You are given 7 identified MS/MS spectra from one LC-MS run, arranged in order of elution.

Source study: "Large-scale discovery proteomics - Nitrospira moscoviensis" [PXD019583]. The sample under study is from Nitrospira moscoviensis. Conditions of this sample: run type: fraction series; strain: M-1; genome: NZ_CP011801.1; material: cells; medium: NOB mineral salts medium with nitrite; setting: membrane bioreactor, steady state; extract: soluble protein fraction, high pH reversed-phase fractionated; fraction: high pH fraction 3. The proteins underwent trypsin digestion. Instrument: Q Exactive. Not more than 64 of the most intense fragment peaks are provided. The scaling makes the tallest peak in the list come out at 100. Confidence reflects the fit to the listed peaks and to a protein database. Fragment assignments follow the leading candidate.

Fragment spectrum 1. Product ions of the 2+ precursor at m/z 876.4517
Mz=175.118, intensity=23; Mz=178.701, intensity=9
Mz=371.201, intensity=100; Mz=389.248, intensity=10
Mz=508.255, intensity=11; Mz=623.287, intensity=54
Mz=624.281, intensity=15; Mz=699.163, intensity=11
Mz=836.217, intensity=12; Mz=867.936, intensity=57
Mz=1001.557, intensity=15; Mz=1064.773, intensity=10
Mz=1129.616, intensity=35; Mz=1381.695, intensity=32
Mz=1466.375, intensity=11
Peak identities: {"175.118": "y_1 +R", "389.248": "y_3 +LT", "1001.557": "y_9", "1129.616": "y_10 +Q", "1381.695": "y_12 +HD", "371.201": "b_3 +RVD", "508.255": "b_4 +H", "623.287": "b_5 +D", "624.281": "b_11-17^2+", "867.936": "prec-17^2+"}
Best match: RVDHDQPLSSEVLTR
Confidence: 0.90
Modifications: none
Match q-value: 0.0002

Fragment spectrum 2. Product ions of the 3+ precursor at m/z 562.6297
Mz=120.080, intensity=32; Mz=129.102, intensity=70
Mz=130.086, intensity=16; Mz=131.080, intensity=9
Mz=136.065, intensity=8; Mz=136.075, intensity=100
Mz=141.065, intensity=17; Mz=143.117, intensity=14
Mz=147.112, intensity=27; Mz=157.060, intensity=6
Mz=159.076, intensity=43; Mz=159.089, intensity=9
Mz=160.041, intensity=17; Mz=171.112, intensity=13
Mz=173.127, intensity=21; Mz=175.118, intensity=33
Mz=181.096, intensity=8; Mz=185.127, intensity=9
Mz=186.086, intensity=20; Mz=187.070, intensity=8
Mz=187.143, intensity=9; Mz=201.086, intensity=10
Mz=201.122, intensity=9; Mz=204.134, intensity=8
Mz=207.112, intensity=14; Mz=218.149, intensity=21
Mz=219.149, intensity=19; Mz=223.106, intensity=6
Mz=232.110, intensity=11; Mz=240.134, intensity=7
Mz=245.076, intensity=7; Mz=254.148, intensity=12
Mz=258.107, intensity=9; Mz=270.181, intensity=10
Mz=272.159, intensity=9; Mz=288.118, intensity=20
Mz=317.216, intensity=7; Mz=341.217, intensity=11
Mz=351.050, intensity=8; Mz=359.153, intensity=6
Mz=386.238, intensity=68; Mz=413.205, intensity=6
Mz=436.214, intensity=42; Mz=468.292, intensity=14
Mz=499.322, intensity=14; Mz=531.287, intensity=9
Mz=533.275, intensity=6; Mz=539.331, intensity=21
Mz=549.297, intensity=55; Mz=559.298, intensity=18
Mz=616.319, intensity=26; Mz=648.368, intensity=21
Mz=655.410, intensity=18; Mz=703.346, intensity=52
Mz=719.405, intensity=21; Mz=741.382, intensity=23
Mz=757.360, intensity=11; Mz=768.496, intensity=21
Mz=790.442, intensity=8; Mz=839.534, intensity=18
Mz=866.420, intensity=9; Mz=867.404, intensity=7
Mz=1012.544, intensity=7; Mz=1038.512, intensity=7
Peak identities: {"175.118": "y_1 +R", "436.214": "y_4 +SSS", "549.297": "y_5 +I", "648.368": "y_6 +V", "719.405": "y_7 +A", "790.442": "y_8 +A", "413.205": "b_8^2+", "1038.512": "b_11 +AAA", "531.287": "y_5-18"}
Best match: IKDQAGPDAAAVISSSR
Confidence: 0.90
Modifications: none
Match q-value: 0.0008

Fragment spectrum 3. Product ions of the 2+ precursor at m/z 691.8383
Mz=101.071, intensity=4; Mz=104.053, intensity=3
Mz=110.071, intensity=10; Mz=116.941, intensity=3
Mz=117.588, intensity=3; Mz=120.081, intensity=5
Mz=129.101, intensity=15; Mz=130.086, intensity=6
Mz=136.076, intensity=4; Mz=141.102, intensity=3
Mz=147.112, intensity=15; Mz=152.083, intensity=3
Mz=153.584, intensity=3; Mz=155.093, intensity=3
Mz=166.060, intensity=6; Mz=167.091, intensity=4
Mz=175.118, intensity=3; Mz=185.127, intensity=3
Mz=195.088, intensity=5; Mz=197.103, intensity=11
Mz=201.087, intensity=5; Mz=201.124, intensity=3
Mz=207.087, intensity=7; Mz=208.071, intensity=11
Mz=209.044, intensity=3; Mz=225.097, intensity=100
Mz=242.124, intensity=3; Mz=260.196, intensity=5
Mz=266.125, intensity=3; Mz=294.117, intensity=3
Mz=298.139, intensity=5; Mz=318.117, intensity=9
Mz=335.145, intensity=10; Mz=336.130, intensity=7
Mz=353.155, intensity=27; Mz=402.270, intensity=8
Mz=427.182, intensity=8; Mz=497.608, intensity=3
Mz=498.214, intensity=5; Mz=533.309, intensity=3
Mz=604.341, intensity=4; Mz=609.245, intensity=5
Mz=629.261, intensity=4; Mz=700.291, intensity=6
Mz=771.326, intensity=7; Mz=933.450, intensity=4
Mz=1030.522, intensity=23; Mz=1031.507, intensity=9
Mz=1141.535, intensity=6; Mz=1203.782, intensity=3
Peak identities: {"147.112": "y_1 +K", "260.196": "y_2 +L", "402.270": "y_4 +AA", "533.309": "y_5 +M", "604.341": "y_6 +A", "1030.522": "y_10", "225.097": "b_2 +SH", "353.155": "b_3 +Q", "129.101": "y_1-18", "130.086": "y_1-17", "207.087": "b_2-18", "335.145": "b_3-18", "336.130": "b_3-17", "197.103": "a_2", "185.127": "internal-AL", "201.087": "internal-AE", "266.125": "internal-HQ", "298.139": "internal-PAE", "427.182": "internal-PAEE", "498.214": "internal-PAEEA", "629.261": "internal-PAEEAM", "101.071": "Q immonium", "104.053": "M immonium", "110.071": "H immonium"}
Best match: SHQPAEEAMAALK
Confidence: 0.99
Modifications: none
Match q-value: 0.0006

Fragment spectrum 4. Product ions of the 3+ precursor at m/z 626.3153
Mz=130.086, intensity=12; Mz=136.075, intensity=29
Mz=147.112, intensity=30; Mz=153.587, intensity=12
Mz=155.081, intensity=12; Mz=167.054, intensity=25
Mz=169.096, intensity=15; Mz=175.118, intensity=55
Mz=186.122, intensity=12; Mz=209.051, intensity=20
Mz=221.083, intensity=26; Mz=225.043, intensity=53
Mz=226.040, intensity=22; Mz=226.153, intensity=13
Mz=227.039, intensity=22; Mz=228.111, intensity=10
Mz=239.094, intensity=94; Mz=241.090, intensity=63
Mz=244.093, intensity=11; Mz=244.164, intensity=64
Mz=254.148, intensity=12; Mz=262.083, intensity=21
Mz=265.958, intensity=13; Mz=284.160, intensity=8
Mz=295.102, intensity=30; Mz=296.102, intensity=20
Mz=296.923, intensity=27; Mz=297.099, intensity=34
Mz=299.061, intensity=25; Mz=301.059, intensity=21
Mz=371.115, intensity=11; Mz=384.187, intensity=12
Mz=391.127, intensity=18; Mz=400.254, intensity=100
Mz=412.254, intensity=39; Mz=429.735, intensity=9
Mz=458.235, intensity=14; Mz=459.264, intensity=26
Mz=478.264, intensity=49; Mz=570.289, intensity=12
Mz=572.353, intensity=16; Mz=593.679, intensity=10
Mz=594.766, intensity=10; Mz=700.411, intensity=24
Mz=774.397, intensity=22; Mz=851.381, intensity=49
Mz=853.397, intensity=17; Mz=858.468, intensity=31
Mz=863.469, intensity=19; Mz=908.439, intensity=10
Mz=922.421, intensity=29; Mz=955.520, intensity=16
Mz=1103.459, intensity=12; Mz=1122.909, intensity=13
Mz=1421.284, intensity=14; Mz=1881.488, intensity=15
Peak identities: {"175.118": "y_1 +R", "858.468": "y_7", "429.735": "y_7^2+", "955.520": "y_8 +P", "478.264": "y_8^2+", "851.381": "b_7", "922.421": "b_8 +A", "136.075": "Y immonium"}
Best match: YRIDTSDAPPTELKDR
Confidence: 0.90
Modifications: none
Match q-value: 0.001
Probably co-isolated: M[+15.9949]NEYQIGGGLR/2 at m/z 627.30, with b_2 262.083, b_3 391.127, y_5 459.264, y_6 572.353, y_7 700.411, y_8 863.469

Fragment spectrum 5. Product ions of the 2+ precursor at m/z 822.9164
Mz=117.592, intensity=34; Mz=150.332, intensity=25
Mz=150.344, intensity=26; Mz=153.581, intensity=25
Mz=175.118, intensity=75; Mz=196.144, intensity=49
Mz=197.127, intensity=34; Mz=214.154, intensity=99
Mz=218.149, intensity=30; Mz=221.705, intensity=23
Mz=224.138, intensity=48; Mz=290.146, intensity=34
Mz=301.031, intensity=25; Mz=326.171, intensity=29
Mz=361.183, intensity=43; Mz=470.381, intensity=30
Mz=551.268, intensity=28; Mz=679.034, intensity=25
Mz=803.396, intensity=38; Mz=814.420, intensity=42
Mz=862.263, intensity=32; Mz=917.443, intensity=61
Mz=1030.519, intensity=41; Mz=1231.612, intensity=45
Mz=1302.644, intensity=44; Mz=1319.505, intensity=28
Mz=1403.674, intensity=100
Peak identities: {"175.118": "y_1 +R", "290.146": "y_2 +D", "361.183": "y_3 +A", "803.396": "y_7", "917.443": "y_8 +N", "1030.519": "y_9 +L", "1231.612": "y_11 +NS", "1302.644": "y_12 +A", "1403.674": "y_13 +T", "224.138": "b_2-18", "326.171": "b_3-17", "214.154": "a_2", "814.420": "prec-17^2+"}
Best match: QITANSLNSNQIADR
Confidence: 0.99
Modifications: none
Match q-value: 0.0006

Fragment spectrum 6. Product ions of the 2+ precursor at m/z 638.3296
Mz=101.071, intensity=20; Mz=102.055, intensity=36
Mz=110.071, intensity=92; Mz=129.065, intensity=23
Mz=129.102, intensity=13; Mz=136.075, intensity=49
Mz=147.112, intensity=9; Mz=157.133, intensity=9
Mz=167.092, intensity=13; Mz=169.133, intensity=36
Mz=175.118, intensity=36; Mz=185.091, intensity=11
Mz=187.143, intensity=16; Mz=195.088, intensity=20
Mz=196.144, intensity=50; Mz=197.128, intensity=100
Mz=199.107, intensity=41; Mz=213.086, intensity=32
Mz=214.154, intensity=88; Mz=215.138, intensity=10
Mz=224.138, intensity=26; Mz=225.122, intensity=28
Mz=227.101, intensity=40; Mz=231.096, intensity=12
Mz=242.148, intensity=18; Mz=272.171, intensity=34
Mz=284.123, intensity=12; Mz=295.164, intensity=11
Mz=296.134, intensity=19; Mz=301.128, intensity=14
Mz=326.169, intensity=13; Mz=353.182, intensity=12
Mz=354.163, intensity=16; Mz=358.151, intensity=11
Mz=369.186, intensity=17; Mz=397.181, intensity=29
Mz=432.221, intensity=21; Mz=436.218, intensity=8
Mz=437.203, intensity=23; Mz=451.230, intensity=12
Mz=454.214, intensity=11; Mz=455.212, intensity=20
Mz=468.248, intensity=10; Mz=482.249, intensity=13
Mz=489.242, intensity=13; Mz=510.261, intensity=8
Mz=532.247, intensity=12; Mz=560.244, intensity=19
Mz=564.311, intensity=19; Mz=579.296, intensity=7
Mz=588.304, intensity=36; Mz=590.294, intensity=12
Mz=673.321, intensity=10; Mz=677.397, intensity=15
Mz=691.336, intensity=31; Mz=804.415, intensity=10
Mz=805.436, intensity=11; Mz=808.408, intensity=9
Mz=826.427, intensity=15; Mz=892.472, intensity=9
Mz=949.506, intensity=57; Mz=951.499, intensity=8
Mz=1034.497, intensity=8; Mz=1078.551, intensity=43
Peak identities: {"295.164": "y_2 +YL", "432.221": "y_3 +H", "489.242": "y_4 +G", "590.294": "y_5 +T", "691.336": "y_6 +T", "804.415": "y_7 +I", "1034.497": "y_9 +ET", "242.148": "b_2 +QI", "673.321": "y_6-18", "224.138": "b_2-18", "225.122": "b_2-17", "353.182": "b_3-18", "354.163": "b_3-17", "455.212": "b_4-17", "826.427": "b_8-18", "482.249": "b_9-18^2+", "101.071": "a_1", "214.154": "a_2", "296.134": "internal-TGH", "358.151": "internal-GHY", "397.181": "internal-TTGH", "102.055": "E immonium", "110.071": "H immonium", "136.075": "Y immonium"}
Best match: QIETITTGHYL
Confidence: 0.99
Modifications: none
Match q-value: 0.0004

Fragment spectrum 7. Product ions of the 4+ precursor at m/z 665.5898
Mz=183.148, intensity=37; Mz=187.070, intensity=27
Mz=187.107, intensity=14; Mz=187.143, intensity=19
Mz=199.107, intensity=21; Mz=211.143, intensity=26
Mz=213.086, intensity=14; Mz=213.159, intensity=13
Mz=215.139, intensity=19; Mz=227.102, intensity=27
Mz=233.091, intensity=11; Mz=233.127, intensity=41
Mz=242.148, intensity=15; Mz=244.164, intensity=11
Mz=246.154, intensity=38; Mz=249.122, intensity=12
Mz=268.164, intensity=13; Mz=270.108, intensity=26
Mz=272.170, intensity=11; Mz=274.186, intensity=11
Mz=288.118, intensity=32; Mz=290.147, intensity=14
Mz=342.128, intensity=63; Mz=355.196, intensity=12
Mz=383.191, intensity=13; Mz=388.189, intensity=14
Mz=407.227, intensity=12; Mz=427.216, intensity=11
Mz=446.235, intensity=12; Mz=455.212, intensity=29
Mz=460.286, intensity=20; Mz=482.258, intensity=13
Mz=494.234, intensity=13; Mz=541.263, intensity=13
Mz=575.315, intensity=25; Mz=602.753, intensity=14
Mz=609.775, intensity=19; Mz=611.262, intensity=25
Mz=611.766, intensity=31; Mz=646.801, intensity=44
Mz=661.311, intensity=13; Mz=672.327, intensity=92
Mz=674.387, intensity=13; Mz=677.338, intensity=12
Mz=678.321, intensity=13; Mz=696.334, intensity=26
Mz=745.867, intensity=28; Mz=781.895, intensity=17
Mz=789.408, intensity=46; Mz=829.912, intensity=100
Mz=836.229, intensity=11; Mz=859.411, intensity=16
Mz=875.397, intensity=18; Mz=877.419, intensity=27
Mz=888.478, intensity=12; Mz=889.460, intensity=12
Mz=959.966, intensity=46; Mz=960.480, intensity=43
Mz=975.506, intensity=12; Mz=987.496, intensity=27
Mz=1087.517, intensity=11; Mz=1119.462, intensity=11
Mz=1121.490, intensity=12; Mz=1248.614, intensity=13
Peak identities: {"246.154": "y_2 +AR", "446.235": "y_4 +AE", "672.327": "y_6 +PE", "646.801": "y_11^2+", "696.334": "y_12^2+ +V", "745.867": "y_13^2+ +V", "829.912": "y_15^2+ +PA", "959.966": "y_17^2+ +PY", "187.070": "b_2 +GE", "288.118": "b_3 +T", "270.108": "b_3-18", "383.191": "b_4-18", "482.258": "b_5-18", "268.164": "internal-PAV", "342.128": "internal-DPE"}
Best match: GETIVLQPYPAVVPDRHDPEAEAR
Confidence: 0.90
Modifications: none
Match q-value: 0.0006
Probably co-isolated: INHEPSPLESVDVDSVVR/3 at m/z 664.67, with y_2 274.186, y_4 460.286, b_4 494.234, y_5 575.315, b_6 678.321, y_7 789.408, y_8 888.478, y_9 975.506